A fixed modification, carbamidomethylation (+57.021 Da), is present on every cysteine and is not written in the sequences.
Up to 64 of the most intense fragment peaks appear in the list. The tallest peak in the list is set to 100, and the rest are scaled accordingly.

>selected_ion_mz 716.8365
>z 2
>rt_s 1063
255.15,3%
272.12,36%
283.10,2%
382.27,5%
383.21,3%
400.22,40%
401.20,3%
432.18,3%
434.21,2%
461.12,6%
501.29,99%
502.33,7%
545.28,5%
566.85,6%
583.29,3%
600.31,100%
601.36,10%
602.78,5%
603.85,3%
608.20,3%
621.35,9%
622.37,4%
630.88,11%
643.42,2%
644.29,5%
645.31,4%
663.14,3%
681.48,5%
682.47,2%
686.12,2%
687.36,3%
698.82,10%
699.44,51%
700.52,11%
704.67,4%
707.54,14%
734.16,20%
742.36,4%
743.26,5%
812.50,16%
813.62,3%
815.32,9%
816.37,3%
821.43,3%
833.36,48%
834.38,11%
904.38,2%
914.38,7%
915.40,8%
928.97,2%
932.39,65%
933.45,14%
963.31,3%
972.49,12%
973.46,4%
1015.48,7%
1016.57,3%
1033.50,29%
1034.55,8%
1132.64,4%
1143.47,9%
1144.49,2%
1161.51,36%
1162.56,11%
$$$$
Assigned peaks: 272.12 is y2 +PR; 400.22 is y3 +Q; 501.29 is y4 +T; 600.31 is y5 +V; 699.44 is y6 +V; 812.50 is y7 +I; 972.49 is y8 +C; 1132.64 is y9 +C; 566.85 is y9 2+; 630.88 is y10 2+ +Q; 461.12 is b4; 621.35 is b5 +C; 734.16 is b6 +I; 833.36 is b7 +V; 932.39 is b8 +V; 1033.50 is b9 +T; 1161.51 is b10 +Q; 255.15 is y2-NH3; 382.27 is y3-H2O; 583.29 is y5-NH3; 681.48 is y6-H2O; 283.10 is b3-H2O; 815.32 is b7-H2O; 914.38 is b8-H2O; 915.40 is b8-NH3; 1015.48 is b9-H2O; 1143.47 is b10-H2O; 904.38 is a8; 401.20 is y3 isotope; 502.33 is y4 isotope; 601.36 is y5 isotope; 622.37 is b5 isotope; 700.52 is y6 isotope; 813.62 is y7 isotope; 834.38 is b7 isotope; 933.45 is b8 isotope; 973.46 is y8 isotope; 1016.57 is b9-H2O isotope; 1034.55 is b9 isotope; 1162.56 is b10 isotope
Top hit: GDQCCIVVTQPR (confident, 99%)
PTMs: only the fixed ones
Calculated mass: 1431.6599 Da
Precursor mass error: -1.0 ppm
Bond coverage: 9 of 11
From protein: RNA helicase (Tb04.2H8.840, Q583X9)
Protein positions: 597-608
Organism: Trypanosoma brucei
Order not fixed by the main ion series: G1-D2, P11-R12

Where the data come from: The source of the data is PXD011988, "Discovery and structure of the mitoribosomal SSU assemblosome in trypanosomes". The sample is from Trypanosoma brucei brucei TREU927. The sample: strain: TREU927; material: affinity-purified mitoribosomal small subunit assembly intermediate. Cleaved with trypsin. Note that the instrument was LTQ Orbitrap Elite. Fragments were measured at unit resolution, so match them within 0.5 m/z.